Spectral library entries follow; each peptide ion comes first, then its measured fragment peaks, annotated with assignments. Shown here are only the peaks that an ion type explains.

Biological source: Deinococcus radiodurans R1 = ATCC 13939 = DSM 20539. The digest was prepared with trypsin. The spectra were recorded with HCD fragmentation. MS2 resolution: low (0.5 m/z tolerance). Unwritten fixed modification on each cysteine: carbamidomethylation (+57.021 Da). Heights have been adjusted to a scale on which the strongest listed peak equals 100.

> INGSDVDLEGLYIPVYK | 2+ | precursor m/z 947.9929
BEGIN PEAKS
m/z 228.15: 31.71 "b2+";
m/z 310.28: 31.01 "y2+";
m/z 487.48: 16.09 "b5+";
m/z 506.39: 100.00 "y4+";
m/z 507.46: 22.78 "y4+ isotope";
m/z 541.66: 15.95 "y9++";
m/z 619.54: 13.50 "y5+";
m/z 683.39: 28.88 "b7-H2O+";
m/z 762.52: 12.11 "y13++";
m/z 895.60: 37.92 "y7+";
m/z 952.99: 32.54 "y8+";
m/z 954.16: 19.35 "y8+ isotope";
m/z 1081.76: 43.92 "y9+";
m/z 1194.90: 22.89 "y10+";
m/z 1409.01: 15.39 "y12+";
m/z 1610.91: 13.46 "y14+"
END PEAKS
Assignment confidence: 98%

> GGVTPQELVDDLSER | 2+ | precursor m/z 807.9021
BEGIN PEAKS
m/z 214.14: 19.93 "b3+";
m/z 287.23: 13.33 "a4+ or y2-NH3+";
m/z 297.17: 18.08 "b4-H2O+";
m/z 315.29: 32.54 "b4+";
m/z 504.37: 26.34 "y4+";
m/z 619.41: 21.92 "y5+";
m/z 734.54: 28.49 "y6+";
m/z 833.51: 15.93 "y7+";
m/z 946.79: 49.15 "y8+";
m/z 1075.71: 45.53 "y9+";
m/z 1300.83: 100.00 "y11+";
m/z 1301.95: 23.51 "y11+ isotope"
END PEAKS
Assignment confidence: 99%